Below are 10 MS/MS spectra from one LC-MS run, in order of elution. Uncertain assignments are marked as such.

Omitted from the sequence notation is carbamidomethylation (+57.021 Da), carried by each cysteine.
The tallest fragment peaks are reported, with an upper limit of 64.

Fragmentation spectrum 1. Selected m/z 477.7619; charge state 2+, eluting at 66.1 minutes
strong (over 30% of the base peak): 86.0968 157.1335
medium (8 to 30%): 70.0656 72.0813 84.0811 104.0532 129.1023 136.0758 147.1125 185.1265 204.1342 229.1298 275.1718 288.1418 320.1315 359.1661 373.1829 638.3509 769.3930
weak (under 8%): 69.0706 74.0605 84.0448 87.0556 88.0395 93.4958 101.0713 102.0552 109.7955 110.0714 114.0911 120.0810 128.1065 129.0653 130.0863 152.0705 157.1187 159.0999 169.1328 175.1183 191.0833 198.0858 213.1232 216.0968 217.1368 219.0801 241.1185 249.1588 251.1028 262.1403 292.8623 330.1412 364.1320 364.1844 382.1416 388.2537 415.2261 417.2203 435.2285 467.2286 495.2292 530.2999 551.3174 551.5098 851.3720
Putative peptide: AIMSYIAGK with an M+1 precursor (secure, 99%)
Matched peaks: 84.08 = K-17 immonium, 86.10 = L/I immonium, 101.07 = int(AG-28), 104.05 = M immonium, 129.07 = int(AG), 129.10 = y1-18, 130.09 = y1-17, 136.08 = Y immonium, 147.11 = y1, 157.13 = a2, 185.13 = b2, 191.08 = int(MS-28), 204.13 = y2, 219.08 = int(MS), 251.10 = int(SY), 275.17 = y3, 364.13 = int(MSY-18), 364.18 = int(SYI), 382.14 = int(MSY), 388.25 = y4, 495.23 = int(IMSY), 551.32 = y5, 638.35 = y6, 769.39 = y7

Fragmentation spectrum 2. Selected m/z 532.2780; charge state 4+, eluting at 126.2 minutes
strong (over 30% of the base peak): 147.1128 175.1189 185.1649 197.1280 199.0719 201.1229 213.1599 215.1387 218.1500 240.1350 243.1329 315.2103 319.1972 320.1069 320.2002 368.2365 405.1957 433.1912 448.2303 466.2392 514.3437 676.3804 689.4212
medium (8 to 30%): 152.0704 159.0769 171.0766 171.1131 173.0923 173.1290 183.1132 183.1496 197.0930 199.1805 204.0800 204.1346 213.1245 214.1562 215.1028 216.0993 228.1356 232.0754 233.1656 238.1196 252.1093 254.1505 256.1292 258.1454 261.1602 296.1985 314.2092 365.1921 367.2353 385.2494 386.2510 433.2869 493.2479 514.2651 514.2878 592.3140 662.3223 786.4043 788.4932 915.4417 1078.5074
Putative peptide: HNITPLLSAVYEGHVSCVK with an M+2 precursor (secure, 99%)
Matched peaks: 147.11 = y1, 238.12 = y4-18(2+), 252.11 = b2, 365.19 = b3, 448.23 = b4-18, 466.24 = b4, 493.25 = y4, 592.31 = y5, 676.38 = b6, 786.40 = y7, 915.44 = y8, 1078.51 = y9

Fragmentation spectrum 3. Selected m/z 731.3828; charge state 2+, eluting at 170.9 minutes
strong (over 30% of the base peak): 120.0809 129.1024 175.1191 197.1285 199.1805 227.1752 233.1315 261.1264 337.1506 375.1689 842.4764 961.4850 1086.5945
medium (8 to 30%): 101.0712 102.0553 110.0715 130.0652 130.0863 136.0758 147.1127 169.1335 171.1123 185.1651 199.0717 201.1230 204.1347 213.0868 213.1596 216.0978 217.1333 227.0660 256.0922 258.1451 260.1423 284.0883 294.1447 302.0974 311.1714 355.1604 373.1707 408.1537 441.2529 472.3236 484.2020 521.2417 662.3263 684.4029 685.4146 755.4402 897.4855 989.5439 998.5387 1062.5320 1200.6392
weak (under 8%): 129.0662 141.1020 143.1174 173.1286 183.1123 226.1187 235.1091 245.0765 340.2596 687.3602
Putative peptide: M(ox)LNPFSAPDLLAR with an M+1 precursor (secure, 99%)
Matched peaks: 120.08 = F immonium, 175.12 = y1, 197.13 = b2-64, 233.13 = a2, 261.13 = b2, 311.17 = b3-64, 375.17 = b3, 472.32 = y4, 684.40 = y6, 755.44 = y7, 842.48 = y8, 989.54 = y9, 1086.59 = y10, 1200.64 = y11

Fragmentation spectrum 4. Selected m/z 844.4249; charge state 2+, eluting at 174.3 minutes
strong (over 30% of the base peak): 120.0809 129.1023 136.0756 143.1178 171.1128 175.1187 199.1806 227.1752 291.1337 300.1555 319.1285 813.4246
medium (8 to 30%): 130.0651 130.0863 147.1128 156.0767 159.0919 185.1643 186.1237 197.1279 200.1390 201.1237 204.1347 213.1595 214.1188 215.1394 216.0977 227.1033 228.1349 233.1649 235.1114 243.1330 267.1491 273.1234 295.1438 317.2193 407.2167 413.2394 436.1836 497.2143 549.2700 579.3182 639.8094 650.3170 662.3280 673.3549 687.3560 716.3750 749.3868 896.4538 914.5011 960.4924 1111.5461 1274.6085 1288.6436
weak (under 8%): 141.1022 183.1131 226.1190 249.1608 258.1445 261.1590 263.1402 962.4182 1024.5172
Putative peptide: GLELYSQFVTLCEK with an M+1 precursor (secure, 99%)
Matched peaks: 120.08 = F immonium, 129.10 = y1-18, 130.09 = y1-17, 136.08 = Y immonium, 143.12 = a2, 147.11 = y1, 171.11 = b2, 258.14 = y2-18, 300.16 = b3, 413.24 = b4, 436.18 = y3, 549.27 = y4, 650.32 = y5, 749.39 = y6, 896.45 = y7, 1024.52 = y8, 1111.55 = y9, 1274.61 = y10

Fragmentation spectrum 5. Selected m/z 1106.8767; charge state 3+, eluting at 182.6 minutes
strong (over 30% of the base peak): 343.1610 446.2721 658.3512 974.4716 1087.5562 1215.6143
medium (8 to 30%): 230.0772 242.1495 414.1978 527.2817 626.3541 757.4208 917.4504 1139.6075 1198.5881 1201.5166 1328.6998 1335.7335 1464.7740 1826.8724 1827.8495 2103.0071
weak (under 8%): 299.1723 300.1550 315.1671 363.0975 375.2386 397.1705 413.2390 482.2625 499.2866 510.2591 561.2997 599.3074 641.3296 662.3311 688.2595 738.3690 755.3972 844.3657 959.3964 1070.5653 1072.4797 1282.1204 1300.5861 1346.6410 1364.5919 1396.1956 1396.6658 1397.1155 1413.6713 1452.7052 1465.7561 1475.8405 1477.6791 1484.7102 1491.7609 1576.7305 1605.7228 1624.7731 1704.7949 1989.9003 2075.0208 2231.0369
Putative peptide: NDIALVELDRPVECSDYIQLGCVPDASIR with an M+1 precursor (secure, 99%)
Matched peaks: 230.08 = b2, 242.15 = int(IQ), 299.17 = int(QLG), 300.16 = int(DIA), 315.17 = a3, 343.16 = b3, 363.10 = int(CSD), 375.24 = y3, 397.17 = b4-17, 413.24 = int(DIAL), 414.20 = b4, 446.27 = y4, 499.29 = a5, 510.26 = b5-17, 527.28 = b5, 561.30 = y5, 599.31 = y11-18(2+), 626.35 = b6, 641.33 = y6-17, 658.35 = y6, 688.26 = int(PVECSD), 738.37 = b7-17, 755.40 = b7, 757.42 = y7, 917.45 = y8, 974.47 = y9, 1087.56 = y10, 1139.61 = b10, 1198.59 = y11-17, 1215.61 = y11, 1282.12 = y22(2+), 1328.70 = y12, 1335.73 = b12, 1346.64 = y23(2+), 1452.71 = y25(2+), 1464.77 = b13, 1491.76 = y13, 1826.87 = b16, 2075.02 = a18, 2103.01 = b18

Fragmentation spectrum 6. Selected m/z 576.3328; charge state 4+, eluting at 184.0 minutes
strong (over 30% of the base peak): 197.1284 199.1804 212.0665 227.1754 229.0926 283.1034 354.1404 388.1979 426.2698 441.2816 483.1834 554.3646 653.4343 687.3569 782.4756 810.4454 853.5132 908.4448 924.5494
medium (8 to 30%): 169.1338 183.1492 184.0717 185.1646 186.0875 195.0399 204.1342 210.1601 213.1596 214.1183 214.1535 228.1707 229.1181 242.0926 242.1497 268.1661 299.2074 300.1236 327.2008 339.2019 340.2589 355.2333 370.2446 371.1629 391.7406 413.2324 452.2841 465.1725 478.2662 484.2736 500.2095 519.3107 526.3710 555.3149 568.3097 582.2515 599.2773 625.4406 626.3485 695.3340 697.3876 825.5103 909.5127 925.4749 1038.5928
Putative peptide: unassigned

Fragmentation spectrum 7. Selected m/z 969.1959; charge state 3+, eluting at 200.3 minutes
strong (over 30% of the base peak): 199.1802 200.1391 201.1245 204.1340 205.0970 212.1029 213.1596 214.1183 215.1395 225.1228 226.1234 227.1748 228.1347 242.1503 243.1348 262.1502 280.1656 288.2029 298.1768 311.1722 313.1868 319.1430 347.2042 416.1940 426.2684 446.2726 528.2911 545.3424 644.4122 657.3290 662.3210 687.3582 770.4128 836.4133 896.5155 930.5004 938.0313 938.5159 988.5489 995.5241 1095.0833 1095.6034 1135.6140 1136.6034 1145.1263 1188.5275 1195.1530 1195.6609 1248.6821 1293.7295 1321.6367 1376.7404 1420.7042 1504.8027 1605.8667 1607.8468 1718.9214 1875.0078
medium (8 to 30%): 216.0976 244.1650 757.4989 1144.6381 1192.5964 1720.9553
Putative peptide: GFNPVTVNSLGVLTGAQLFSLNKEELR with an M+2 precursor (probable, 95%)
Matched peaks: 205.10 = b2, 280.17 = int(PVT-18), 288.20 = y2, 298.18 = int(PVT), 311.17 = int(NPV), 313.19 = int(AQL), 319.14 = b3, 416.19 = b4, 770.41 = y6-18, 938.03 = y17(2+), 988.55 = y8, 1095.08 = y20(2+), 1135.61 = y9, 1144.64 = y21(2+), 1195.15 = y22(2+), 1195.66 = y22(2+) iso1, 1248.68 = y10, 1376.74 = y11, 1504.80 = y13, 1605.87 = y14, 1718.92 = y15, 1875.01 = y17

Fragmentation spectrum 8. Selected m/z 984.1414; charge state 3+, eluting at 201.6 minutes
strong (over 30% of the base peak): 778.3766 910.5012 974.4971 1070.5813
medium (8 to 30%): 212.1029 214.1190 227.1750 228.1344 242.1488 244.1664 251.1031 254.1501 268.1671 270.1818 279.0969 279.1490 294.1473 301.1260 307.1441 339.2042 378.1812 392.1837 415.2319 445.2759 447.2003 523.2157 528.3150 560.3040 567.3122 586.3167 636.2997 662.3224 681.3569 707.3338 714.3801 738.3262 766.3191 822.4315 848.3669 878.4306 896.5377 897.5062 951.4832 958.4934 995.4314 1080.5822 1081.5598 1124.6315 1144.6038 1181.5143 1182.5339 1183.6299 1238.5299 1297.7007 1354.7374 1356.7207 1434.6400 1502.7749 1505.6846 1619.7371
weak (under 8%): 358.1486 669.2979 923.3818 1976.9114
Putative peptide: DYLMSTHFWGPVANWGLPVAAINDM(ox)K with an M+1 precursor (secure, 98%)
Matched peaks: 242.15 = int(VAA), 251.10 = a2, 254.15 = int(GPV), 268.17 = int(PVA), 279.10 = b2, 294.15 = y2, 339.20 = int(PVAA), 358.15 = int(NWG), 392.18 = b3, 523.22 = b4, 636.30 = y5, 707.33 = y6, 714.38 = y7-64, 778.38 = y7, 848.37 = b7, 910.50 = y9-64, 974.50 = y9, 995.43 = b8, 1144.60 = y11, 1181.51 = b9, 1238.53 = b10, 1434.64 = b12, 1505.68 = b13, 1619.74 = b14

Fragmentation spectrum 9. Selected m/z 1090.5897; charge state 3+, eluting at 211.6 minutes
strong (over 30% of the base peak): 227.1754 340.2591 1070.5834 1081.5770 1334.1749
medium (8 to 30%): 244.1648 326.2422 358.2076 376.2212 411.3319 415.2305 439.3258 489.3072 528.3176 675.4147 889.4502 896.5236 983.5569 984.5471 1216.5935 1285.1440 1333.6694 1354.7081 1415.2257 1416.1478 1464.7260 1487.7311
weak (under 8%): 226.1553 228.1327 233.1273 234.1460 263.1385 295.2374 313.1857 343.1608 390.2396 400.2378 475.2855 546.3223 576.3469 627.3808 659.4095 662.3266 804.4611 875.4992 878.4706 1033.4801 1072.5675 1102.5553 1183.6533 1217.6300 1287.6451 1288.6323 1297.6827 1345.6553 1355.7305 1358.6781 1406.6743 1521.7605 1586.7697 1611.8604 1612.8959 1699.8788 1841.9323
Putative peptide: LLIVYPWTQRFFSDFGNLSSPTAIVGNPK with an M+2 precursor (probable, 90%)
Matched peaks: 226.16 = y2-18, 227.18 = b2, 228.13 = int(NL), 244.16 = y2, 263.14 = int(VY), 326.24 = int(LIV), 340.26 = b3, 358.21 = y3, 376.22 = int(IVY), 400.24 = y8(2+), 411.33 = a4, 415.23 = y4, 439.33 = b4, 489.31 = int(LIVY), 627.38 = y6, 896.52 = y9, 983.56 = y10, 1070.58 = y11, 1183.65 = y12, 1285.14 = y23(2+), 1333.67 = y24(2+), 1334.17 = y24(2+) iso1, 1406.67 = y25-17(2+), 1464.73 = y26(2+)

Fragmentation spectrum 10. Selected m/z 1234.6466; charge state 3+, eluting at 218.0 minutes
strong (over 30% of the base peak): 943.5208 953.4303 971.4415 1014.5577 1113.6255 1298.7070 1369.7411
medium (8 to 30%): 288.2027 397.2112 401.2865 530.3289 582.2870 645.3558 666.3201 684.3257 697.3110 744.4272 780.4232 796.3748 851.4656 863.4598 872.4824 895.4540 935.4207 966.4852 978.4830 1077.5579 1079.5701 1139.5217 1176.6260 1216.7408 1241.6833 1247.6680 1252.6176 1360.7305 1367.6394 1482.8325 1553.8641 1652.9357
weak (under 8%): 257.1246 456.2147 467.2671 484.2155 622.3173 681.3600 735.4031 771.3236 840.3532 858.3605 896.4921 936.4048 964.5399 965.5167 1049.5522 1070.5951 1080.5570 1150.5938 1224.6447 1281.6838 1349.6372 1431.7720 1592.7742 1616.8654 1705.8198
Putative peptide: GETPAGGGGSSIPAIDPGALQDVVALAGQVAAQVDELLR with an M+2 precursor (secure, 98%)
Matched peaks: 257.12 = int(AGQ), 288.20 = y2, 401.29 = y3, 456.21 = b5, 530.33 = y4, 582.29 = int(PGALQD), 645.36 = y5, 744.43 = y6, 771.32 = b10, 840.35 = b11-18, 858.36 = b11, 872.48 = y7, 943.52 = y8, 953.43 = b12-18, 971.44 = b12, 1014.56 = y9, 1113.63 = y10, 1139.52 = b14, 1224.64 = y24(2+), 1241.68 = y11, 1252.62 = b15, 1281.68 = y12-17, 1298.71 = y12, 1349.64 = b16-18, 1367.64 = b16, 1369.74 = y13, 1482.83 = y14, 1553.86 = y15, 1652.94 = y16, 1705.82 = b20

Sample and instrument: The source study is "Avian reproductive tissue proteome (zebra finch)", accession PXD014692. The sample was taken from Taeniopygia guttata. Conditions of this sample: run type: fraction series; extract: RIPA buffer protein extract, SDS-PAGE in-gel tryptic digest. Protein cleavage by trypsin. Precursors were fragmented using HCD; instrument: Q Exactive.